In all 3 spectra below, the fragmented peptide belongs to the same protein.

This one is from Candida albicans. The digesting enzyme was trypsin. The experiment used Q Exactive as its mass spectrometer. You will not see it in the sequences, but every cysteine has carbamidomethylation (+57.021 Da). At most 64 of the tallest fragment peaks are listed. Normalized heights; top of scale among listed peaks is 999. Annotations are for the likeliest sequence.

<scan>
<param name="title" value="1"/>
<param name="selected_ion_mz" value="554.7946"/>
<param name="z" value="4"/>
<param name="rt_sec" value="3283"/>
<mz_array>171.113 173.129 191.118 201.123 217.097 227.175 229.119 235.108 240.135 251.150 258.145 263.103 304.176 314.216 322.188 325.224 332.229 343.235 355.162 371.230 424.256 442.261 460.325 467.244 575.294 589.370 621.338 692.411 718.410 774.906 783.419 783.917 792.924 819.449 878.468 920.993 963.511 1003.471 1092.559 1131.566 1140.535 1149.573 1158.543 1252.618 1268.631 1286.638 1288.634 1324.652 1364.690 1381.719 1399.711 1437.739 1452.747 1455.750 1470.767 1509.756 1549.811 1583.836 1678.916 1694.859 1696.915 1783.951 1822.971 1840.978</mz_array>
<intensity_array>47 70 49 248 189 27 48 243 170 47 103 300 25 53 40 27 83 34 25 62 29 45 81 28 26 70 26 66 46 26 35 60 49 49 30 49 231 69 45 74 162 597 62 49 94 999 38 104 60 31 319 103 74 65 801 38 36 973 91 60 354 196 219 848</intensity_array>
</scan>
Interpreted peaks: y3 = 332.229, y4 = 460.325, y5 = 589.370, y6 = 718.410, y7 = 819.449, y9 = 963.511, y10 = 1092.559, y11 = 1149.573, y11++ = 575.294, y12 = 1286.638, y13 = 1399.711, y13+++ = 467.244, y14 = 1470.767, y15 = 1583.836, y16 = 1696.915, y17 = 1783.951, y18 = 1840.978, y18++ = 920.993, b2 = 263.103, y3-H2O = 314.216, y11-H2O = 1131.566, y12-H2O = 1268.631, y13-H2O = 1381.719, y14-H2O = 1452.747, y15-H2O++ = 783.419, y15-NH3++ = 783.917, y16-H2O = 1678.916, y18-H2O = 1822.971, a2 = 235.108, int LG = 171.113, int SL-CO = 173.129, int SL = 201.123, int LL = 227.175, int DL = 229.119, int EK-H2O = 240.135, int LH = 251.150, int EK = 258.145, int ALH = 322.188, int LGSL = 371.230
Best candidate: FDLGSLLALHGEGSTEEKGKK 0.99

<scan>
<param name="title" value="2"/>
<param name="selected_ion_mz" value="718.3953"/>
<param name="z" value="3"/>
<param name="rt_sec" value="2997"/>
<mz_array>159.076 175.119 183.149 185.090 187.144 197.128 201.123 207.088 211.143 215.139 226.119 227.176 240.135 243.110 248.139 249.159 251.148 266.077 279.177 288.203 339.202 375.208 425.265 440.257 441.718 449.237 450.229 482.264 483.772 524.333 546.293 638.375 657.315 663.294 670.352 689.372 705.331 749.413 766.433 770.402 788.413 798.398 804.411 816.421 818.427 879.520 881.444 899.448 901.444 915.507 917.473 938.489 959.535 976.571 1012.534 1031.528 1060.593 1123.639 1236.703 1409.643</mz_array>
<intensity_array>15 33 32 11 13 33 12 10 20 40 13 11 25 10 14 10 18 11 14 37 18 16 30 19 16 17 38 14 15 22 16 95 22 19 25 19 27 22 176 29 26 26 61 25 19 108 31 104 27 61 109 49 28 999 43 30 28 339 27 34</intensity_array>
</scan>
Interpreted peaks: y1 = 175.119, y2 = 288.203, y3 = 425.265, y4 = 524.333, y5 = 638.375, y6 = 766.433, y7 = 879.520, y7++ = 440.257, y8 = 976.571, y9 = 1123.639, y10 = 1236.703, b7 = 816.421, b8 = 917.473, y6-NH3 = 749.413, y6-NH3++ = 375.208, y8-NH3 = 959.535, b4-H2O = 482.264, b6-H2O = 670.352, b7-H2O = 798.398, b8-H2O = 899.448, b8-H2O++ = 450.229, b9-H2O = 1012.534, a2 = 215.139, a7 = 788.413, int PL-CO = 183.149, int PL = 211.143, int QN = 243.110, int PLQ = 339.202, int PLQNVH = 689.372
Best candidate: EIEKSTQTIFPLQNVHIR 0.99

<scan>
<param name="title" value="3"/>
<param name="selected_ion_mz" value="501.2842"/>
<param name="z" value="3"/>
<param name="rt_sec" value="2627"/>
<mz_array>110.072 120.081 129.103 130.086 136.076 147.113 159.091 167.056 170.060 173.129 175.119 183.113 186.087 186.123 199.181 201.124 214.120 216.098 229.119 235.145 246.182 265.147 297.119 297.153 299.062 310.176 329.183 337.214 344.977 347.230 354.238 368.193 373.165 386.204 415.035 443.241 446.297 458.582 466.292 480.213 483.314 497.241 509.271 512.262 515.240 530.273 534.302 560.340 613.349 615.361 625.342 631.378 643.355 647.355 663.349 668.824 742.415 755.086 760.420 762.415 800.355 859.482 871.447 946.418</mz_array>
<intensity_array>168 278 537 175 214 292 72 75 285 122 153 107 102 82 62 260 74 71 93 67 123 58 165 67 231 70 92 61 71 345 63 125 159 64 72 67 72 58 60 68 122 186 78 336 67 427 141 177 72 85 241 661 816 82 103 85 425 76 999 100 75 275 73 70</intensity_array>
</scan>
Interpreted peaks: y1 = 147.113, y2 = 246.182, y3 = 347.230, y4 = 446.297, y5 = 560.340, y6 = 631.378, y7 = 760.420, y8 = 859.482, y12+++ = 458.582, b3 = 443.241, b4 = 530.273, b5 = 643.355, y1-H2O = 129.103, y1-NH3 = 130.086, b4-H2O = 512.262, b5-H2O = 625.342, a5 = 615.361, int SL-CO = 173.129, int SL-H2O = 183.113, int AN = 186.087, int NV-CO = 186.123, int SL = 201.124, int NV = 214.120, int QS = 216.098, int VE = 229.119, int QSL = 329.183, int ANVT = 386.204, imm W = 159.091
Best candidate: KWQSLVEANVTVK 0.99

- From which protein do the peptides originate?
  Small ribosomal subunit protein eS1 (RPS1, P40910).

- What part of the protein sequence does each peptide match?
  KWQSLVEANVTVK (116-128), EIEKSTQTIFPLQNVHIR (196-213), FDLGSLLALHGEGSTEEKGKK (223-243).

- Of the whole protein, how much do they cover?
  A total of 52 of 256 residues (20%).